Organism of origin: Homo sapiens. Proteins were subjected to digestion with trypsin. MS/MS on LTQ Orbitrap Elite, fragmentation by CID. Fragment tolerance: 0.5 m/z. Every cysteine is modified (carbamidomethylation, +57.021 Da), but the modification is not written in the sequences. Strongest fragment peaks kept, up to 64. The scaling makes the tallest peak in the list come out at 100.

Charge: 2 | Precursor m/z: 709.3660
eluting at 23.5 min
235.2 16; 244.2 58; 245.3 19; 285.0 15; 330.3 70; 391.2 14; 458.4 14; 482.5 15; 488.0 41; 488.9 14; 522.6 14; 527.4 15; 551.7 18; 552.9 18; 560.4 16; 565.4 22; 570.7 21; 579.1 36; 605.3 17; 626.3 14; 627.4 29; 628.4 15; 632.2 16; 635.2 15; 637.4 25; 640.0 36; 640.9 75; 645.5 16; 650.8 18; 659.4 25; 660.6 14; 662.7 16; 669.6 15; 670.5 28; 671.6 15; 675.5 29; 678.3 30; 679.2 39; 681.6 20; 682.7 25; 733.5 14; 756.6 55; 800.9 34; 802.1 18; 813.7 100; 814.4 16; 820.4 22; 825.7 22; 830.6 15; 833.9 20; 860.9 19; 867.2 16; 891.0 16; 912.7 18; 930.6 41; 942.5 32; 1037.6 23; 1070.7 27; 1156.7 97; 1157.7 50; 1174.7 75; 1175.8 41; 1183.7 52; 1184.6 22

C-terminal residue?
It is glutamine (Q).

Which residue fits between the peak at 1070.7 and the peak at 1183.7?
Measured gap 113.0 versus residue mass 113.1: a match to leucine or isoleucine (L/I).

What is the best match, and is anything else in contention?
#1 HPLKPDNQPFPQ (99%)

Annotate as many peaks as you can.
[(235.2, "b2"), (244.2, "y2"), (330.3, "b3-H2O"), (391.2, "y3"), (458.4, "b4-H2O"), (640.9, "y11++"), (670.5, "b6-H2O"), (671.6, "b6-H2O iso1"), (930.6, "b8"), (942.5, "y8"), (1070.7, "y9"), (1156.7, "b10-H2O"), (1157.7, "b10-H2O iso1"), (1174.7, "b10"), (1175.8, "b10 iso1"), (1183.7, "y10"), (1184.6, "y10 iso1")]